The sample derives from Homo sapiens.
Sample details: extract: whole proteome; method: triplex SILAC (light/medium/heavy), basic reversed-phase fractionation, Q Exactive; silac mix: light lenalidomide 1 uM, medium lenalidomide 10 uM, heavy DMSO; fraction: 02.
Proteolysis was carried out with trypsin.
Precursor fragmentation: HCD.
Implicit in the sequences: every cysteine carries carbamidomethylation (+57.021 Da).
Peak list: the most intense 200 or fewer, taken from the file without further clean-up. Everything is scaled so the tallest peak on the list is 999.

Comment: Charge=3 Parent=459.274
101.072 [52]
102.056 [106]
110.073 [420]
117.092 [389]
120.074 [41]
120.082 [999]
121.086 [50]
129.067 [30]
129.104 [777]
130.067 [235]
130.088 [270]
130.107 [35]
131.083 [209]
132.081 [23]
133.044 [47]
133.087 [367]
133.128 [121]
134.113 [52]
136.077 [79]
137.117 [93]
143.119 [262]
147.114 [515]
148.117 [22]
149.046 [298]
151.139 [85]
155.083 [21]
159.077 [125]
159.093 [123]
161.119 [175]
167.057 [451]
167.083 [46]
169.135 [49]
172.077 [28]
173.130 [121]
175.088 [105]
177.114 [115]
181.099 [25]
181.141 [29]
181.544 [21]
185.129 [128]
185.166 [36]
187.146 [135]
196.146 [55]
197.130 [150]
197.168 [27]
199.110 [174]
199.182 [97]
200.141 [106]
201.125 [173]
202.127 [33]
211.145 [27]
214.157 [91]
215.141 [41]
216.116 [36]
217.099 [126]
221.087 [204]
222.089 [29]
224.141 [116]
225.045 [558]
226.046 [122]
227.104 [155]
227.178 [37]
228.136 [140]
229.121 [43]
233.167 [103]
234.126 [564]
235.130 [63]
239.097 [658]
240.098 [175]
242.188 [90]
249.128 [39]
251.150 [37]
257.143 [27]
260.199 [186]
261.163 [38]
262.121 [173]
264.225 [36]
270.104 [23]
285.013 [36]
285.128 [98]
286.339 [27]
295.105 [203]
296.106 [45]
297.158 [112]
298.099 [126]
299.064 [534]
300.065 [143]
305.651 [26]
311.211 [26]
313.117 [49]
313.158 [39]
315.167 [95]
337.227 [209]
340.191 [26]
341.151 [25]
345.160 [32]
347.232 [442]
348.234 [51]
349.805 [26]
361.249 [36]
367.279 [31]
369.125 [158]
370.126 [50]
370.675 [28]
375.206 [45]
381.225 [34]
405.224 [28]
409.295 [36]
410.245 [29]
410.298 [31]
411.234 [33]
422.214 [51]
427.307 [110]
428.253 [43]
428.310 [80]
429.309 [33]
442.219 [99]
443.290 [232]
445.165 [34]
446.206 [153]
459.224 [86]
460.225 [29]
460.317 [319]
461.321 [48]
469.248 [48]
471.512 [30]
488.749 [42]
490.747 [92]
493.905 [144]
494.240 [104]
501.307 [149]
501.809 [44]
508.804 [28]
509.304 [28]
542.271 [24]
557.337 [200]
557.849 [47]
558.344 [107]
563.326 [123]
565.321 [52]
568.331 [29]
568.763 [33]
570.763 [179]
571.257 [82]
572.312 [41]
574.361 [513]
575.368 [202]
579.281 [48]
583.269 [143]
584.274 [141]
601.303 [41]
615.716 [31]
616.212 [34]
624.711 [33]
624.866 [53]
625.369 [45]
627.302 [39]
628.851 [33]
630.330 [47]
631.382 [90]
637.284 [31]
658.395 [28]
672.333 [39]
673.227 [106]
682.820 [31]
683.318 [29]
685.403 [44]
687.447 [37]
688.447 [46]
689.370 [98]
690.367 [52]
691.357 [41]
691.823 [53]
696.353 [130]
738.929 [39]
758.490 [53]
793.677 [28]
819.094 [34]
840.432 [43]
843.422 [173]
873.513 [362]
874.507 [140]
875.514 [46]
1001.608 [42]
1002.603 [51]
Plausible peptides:
1) NFIKDALNISIK: high, 99%
Modified residues: none; Chemical formula: C63H106N16O18; Protein: Zinc finger and BTB domain-containing protein 10 (ZBTB10, Q96DT7); Species: Homo sapiens; Neutral mass: 1374.800 Da
Peak annotations:
| m/z | ion |
|---|---|
| 120.082 | imm F |
| 121.086 | imm F 13C |
| 129.104 | y1-H2O |
| 130.088 | y1-NH3 |
| 130.107 | y1-H2O 13C |
| 147.114 | y1 |
| 148.117 | y1 13C |
| 234.126 | a2 |
| 235.130 | a2 13C |
| 242.188 | y2-H2O |
| 260.199 | y2 |
| 262.121 | b2 |
| 315.167 | int KDA |
| 347.232 | y3 |
| 348.234 | y3 13C |
| 375.206 | b3 |
| 428.253 | y8-H2O^2+ |
| 443.290 | y4-NH3 |
| 501.307 | y9^2+ |
| 501.809 | y9^2+ 13C |
| 557.337 | y5-NH3 |
| 557.849 | y10^2+ |
| 558.344 | y5-NH3 13C |
| 574.361 | y5 |
| 575.368 | y5 13C |
| 601.303 | b5-NH3 |
| 631.382 | y11^2+ |
| 687.447 | y6 |
| 689.370 | b6 |
| 690.367 | b6 13C |
| 758.490 | y7 |
| 873.513 | y8 |
| 1001.608 | y9 |
| 1002.603 | y9 13C |